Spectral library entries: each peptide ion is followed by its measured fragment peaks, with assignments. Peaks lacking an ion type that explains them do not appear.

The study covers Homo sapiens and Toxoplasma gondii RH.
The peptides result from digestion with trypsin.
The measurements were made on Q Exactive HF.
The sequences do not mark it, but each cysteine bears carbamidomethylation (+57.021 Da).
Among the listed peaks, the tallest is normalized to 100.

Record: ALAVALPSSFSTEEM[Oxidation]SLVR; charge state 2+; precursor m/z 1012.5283
256.166	2	b3
355.235	3	b4
381.250	1	int(VALP)
398.278	2	a5
426.272	4	b5
743.355	2	y13^2+
980.469	3	y8
1003.506	2	y9-64
1067.504	5	y9
1150.579	5	y10-64
1237.612	5	y11-64
1301.620	4	y11
1324.632	4	y12-64
1388.641	5	y12
1421.694	100	y13-64
1485.691	62	y13
1534.769	8	y14-64
1598.772	6	y14
Probability correct: 0.99